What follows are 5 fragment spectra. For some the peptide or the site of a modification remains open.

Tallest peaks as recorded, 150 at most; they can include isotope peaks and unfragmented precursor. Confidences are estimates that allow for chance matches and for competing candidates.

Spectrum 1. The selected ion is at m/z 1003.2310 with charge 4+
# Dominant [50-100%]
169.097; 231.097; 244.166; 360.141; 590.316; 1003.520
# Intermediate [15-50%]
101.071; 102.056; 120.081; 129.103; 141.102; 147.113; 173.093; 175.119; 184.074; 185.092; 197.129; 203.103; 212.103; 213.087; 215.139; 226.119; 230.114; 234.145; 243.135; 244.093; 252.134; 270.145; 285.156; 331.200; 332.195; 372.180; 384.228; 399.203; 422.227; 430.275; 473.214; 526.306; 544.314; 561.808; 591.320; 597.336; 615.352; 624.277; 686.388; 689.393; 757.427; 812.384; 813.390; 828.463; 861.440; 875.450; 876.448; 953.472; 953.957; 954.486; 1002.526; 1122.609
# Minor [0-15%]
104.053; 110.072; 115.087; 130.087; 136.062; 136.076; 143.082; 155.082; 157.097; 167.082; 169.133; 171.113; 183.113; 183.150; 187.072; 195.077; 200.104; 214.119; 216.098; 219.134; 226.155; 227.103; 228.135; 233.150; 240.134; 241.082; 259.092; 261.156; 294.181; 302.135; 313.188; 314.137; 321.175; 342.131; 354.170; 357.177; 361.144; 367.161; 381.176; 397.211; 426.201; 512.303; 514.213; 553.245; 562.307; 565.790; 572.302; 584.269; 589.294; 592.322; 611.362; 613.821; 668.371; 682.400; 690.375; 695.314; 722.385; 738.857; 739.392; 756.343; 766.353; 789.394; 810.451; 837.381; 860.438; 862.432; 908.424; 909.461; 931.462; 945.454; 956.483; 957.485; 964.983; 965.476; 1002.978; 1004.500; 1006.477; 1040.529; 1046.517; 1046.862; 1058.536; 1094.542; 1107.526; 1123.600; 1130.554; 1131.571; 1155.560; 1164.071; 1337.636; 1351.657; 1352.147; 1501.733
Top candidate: TEEIETAPAPEPEAERRPSPAAATAEPAT(+79.97)EAAAAAAASPK with an M+2 precursor
Assignment confidence: possible, 55%
Competing matches: TEEIETAPAPEPEAERRPSPAAATAEPATEAAAAAAAS(+79.97)PK with an M+2 precursor (unlikely, 25%); another sequence or form (unlikely, 20%)
Too few site-determining ions to place the modification firmly.
Assignments for the first candidate: 147.113 y(1), 244.166 y(2), 331.200 y(3), 544.314 y(6), 615.352 y(7), 686.388 y(8), 757.427 y(9), 828.463 y(10), 1046.517 y(32)+++, 231.097 b(2), 360.141 b(3), 953.957 b(17)++, 1094.542 b(20)++, 1351.657 b(26)++, 957.485 b(28)+++, 1155.560 b(34)+++, 129.103 y(1)-H2O, 130.087 y(1)-NH3, 226.155 y(2)-H2O, 313.188 y(3)-H2O, 157.097 y(3)-H2O++, 384.228 y(4)-H2O, 228.135 y(5)-H2O++, 526.306 y(6)-H2O, 597.336 y(7)-H2O, 668.371 y(8)-H2O, 810.451 y(10)-H2O, 1040.529 y(12)-H3PO4, 213.087 b(2)-H2O, 342.131 b(3)-H2O, 584.269 b(5)-H2O, 756.343 b(7)-H2O, 945.454 b(17)-NH3++, 203.103 a(2), 212.103 int(AAS-H2O), 214.119 int(AAA), 230.114 int(AAS), 240.134 int(APA), 252.134 int(TAP-H2O), 270.145 int(TAP), 285.156 int(AAAA), 302.135 int(ETA), 354.170 int(EEI-H2O), 372.180 int(EEI), 739.392 int(PEAERR), 102.056 imm(E), 361.144 b(3) 13C, 1352.147 b(26)++ 13C

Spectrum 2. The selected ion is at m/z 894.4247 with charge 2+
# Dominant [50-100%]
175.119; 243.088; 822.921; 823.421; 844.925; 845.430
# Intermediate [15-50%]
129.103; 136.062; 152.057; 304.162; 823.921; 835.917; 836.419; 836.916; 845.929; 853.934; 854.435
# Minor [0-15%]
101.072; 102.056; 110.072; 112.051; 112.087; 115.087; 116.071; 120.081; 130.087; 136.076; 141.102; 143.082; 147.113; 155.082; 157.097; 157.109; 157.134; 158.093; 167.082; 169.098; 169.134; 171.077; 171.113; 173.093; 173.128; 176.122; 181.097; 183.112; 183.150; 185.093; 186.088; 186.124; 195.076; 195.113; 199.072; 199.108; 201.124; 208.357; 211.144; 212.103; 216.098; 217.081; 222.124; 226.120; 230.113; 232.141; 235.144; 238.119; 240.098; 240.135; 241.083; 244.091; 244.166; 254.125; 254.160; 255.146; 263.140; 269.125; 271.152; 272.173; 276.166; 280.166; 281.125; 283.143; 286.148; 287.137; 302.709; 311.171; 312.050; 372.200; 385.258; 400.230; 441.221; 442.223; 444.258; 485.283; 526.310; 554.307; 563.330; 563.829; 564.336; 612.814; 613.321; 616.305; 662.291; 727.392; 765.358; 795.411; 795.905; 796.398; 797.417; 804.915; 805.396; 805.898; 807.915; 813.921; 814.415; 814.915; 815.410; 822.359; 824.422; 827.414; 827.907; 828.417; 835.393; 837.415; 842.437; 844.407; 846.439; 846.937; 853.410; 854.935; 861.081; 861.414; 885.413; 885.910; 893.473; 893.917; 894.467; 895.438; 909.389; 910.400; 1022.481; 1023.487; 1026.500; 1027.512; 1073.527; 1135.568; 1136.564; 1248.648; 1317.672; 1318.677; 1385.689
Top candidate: NRTS(+79.97)LLLSGGSTSEER with an M+1 precursor
Assignment confidence: likely, 80%
Competing matches: NRT(+79.97)SLLLSGGSTSEER with an M+1 precursor (unlikely, 15%)
Too few site-determining ions to place the modification firmly.
Protein match: LAlv9 family protein (NCU07023, V5IMN4); Position in protein: 661-676; Taxon: Neurospora crassa
Assignments for the first candidate: 175.119 y(1), 304.162 y(2), 822.359 y(8), 909.389 y(9), 1022.481 y(10), 1135.568 y(11), 1248.648 y(12), 271.152 b(2), 372.200 b(3), 765.358 b(6), 157.109 y(1)-H2O, 158.093 y(1)-NH3, 286.148 y(2)-H2O, 287.137 y(2)-NH3, 616.305 y(12)-NH3++, 1317.672 y(13)-H3PO4, 254.125 b(2)-NH3, 441.221 b(4)-H3PO4, 554.307 b(5)-H3PO4, 861.414 b(7)-NH3, 1385.689 b(14)-H3PO4, 844.925 p-H3PO4++, 885.413 p-NH3++, 893.917 p++, 102.056 imm(E), 112.087 imm(R-NH3), 176.122 y(1) 13C, 442.223 b(4)-H3PO4 13C, 845.430 p-H3PO4++ 13C, 845.929 p-H3PO4++ 13C2, 885.910 p-NH3++ 13C, 910.400 y(9) 13C, 1023.487 y(10) 13C, 1136.564 y(11) 13C, 1318.677 y(13)-H3PO4 13C

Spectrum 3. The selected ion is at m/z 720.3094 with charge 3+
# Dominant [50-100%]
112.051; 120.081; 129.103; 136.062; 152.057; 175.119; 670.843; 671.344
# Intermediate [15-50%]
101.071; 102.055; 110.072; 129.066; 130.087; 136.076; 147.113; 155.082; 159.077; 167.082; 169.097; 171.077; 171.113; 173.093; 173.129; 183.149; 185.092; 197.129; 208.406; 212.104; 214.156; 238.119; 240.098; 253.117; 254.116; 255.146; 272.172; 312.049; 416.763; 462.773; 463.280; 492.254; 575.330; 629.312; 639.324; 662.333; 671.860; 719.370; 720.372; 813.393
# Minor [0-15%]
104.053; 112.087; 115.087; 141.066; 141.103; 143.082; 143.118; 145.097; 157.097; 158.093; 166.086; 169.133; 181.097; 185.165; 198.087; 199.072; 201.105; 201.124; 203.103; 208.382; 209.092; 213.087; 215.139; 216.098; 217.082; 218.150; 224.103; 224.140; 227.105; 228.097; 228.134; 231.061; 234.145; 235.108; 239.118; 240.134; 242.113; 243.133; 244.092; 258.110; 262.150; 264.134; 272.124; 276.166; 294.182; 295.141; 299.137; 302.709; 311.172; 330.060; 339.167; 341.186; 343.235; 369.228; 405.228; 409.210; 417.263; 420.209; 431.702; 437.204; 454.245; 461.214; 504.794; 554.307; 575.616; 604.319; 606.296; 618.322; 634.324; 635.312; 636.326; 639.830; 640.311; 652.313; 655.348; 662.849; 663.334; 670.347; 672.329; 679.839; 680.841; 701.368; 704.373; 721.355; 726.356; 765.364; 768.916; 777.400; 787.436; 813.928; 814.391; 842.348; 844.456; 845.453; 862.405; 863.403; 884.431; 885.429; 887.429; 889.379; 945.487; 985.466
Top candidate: EQSS(+79.97)AGSISSASTASSFGYPR with an M+2 precursor
Assignment confidence: unlikely, 20%
Competing matches: EQS(+79.97)SAGSISSASTASSFGYPR with an M+2 precursor (unlikely, 15%); EQSSAGSISSAS(+79.97)TASSFGYPR with an M+2 precursor (unlikely, 15%); EQSSAGS(+79.97)ISSASTASSFGYPR with an M+2 precursor (unlikely, 10%); another sequence or form (possible, 40%)
Too few site-determining ions to place the modification firmly.
Assignments for the first candidate: 175.119 y(1), 272.172 y(2), 492.254 y(4), 639.324 y(5), 726.356 y(6), 813.393 y(7), 884.431 y(8), 985.466 y(9), 258.110 b(2), 158.093 y(1)-NH3, 255.146 y(2)-NH3, 238.119 y(4)-NH3++, 240.098 b(2)-H2O, 102.055 a(1), 101.071 imm(Q), 112.087 imm(R-NH3), 120.081 imm(F), 136.076 imm(Y), 814.391 y(7) 13C, 885.429 y(8) 13C

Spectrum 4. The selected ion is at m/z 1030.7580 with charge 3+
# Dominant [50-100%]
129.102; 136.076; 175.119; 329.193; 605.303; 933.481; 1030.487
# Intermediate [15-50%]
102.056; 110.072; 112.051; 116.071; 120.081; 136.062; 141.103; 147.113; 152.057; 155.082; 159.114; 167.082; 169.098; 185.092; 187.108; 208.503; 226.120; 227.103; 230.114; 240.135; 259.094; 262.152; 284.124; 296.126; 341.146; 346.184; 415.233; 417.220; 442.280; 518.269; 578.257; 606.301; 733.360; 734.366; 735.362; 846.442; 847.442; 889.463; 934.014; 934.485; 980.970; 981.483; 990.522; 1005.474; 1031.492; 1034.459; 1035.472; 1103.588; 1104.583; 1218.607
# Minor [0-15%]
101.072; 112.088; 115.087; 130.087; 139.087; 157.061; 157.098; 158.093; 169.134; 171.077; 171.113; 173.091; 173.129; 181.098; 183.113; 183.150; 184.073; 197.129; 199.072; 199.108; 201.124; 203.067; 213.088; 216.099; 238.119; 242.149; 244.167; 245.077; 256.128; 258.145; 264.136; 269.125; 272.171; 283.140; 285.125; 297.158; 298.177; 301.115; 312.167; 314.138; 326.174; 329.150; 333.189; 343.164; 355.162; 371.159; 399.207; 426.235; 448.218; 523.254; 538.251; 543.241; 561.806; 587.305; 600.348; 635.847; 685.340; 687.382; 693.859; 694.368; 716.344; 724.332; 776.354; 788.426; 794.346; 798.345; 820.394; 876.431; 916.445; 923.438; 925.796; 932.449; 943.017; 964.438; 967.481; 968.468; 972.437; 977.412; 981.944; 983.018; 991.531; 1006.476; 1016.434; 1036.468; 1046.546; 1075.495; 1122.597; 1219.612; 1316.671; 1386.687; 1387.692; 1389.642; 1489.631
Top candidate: EEYRFSGGS(+79.97)GPSSDS(+79.97)PADGLSLQSTAGNR with an M+1 precursor
Assignment confidence: unlikely, 25%
Competing matches: EEYRFS(+79.97)GGS(+79.97)GPSSDSPADGLSLQSTAGNR with an M+1 precursor (unlikely, 15%); EEYRFS(+79.97)GGSGPSSDS(+79.97)PADGLSLQSTAGNR with an M+1 precursor (unlikely, 15%); EEYRFSGGS(+79.97)GPS(+79.97)SDSPADGLSLQSTAGNR with an M+1 precursor (unlikely, 10%); another sequence or form (unlikely, 35%)
Too few site-determining ions to place the modification firmly.
Assignments for the first candidate: 175.119 y(1), 346.184 y(3), 417.220 y(4), 518.269 y(5), 605.303 y(6), 733.360 y(7), 846.442 y(8), 933.481 y(9), 1046.546 y(10), 1103.588 y(11), 1218.607 y(12), 1386.687 y(14), 693.859 y(14)++, 259.094 b(2), 578.257 b(4), 158.093 y(1)-NH3, 716.344 y(7)-NH3, 916.445 y(9)-NH3, 685.340 y(14)-NH3++, 794.346 b(6)-H2O, 102.056 a(1), 230.114 int(TAG), 240.135 int(GLS-H2O), 258.145 int(GLS), 284.124 int(PAD), 341.146 int(PADG), 101.072 imm(Q), 112.088 imm(R-NH3), 120.081 imm(F), 136.076 imm(Y), 285.125 int(PAD) 13C, 606.301 y(6) 13C, 734.366 y(7) 13C, 847.442 y(8) 13C, 934.485 y(9) 13C, 1104.583 y(11) 13C, 1219.612 y(12) 13C, 1387.692 y(14) 13C

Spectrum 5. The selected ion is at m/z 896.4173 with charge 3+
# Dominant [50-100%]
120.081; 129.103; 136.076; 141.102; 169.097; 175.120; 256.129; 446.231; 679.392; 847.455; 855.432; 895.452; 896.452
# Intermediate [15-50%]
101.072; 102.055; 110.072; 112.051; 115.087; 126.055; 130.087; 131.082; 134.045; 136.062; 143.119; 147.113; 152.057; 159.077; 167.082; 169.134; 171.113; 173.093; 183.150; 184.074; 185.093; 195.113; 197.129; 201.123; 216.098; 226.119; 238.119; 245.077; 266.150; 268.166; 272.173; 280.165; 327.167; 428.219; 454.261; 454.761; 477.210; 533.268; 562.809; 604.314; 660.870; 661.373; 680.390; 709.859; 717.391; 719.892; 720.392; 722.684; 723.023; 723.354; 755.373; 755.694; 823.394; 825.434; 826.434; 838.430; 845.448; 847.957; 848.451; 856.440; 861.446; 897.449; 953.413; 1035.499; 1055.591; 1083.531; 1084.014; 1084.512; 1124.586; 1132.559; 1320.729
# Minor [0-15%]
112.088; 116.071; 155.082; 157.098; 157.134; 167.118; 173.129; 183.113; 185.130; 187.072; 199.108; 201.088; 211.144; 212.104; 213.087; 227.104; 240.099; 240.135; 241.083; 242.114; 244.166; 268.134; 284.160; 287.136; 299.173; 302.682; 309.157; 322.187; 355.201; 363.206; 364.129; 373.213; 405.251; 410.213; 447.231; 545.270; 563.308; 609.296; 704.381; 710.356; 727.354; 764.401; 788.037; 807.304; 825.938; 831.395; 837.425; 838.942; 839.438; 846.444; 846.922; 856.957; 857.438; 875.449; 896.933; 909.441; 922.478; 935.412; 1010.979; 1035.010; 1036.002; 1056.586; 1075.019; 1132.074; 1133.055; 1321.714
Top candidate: SAPAPPPLGLNGDGNGGY(+79.97)VPSRSPSDK
Assignment confidence: unlikely, 25%
Competing matches: another sequence or form (likely, 75%)
Assignments: 147.113 y(1), 446.231 y(4), 1084.014 y(21)++, 159.077 b(2), 256.129 b(3), 327.167 b(4), 129.103 y(1)-H2O, 130.087 y(1)-NH3, 428.219 y(4)-H2O, 855.432 y(8)-H2O, 238.119 b(3)-H2O, 309.157 b(4)-H2O, 131.082 a(2), 299.173 a(4), 240.135 int(APA), 266.150 int(PAP), 268.166 int(PLG), 284.160 int(VPS), 363.206 int(PAPP), 405.251 int(PPPL), 112.088 imm(R-NH3), 136.076 imm(Y), 447.231 y(4) 13C, 856.440 y(8)-H2O 13C, 857.438 y(8)-H2O 13C2, 1084.512 y(21)++ 13C

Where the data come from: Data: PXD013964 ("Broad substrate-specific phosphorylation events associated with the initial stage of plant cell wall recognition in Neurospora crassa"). The biological material was derived from Neurospora crassa. Proteins were subjected to digestion with trypsin. Instrument | Q Exactive.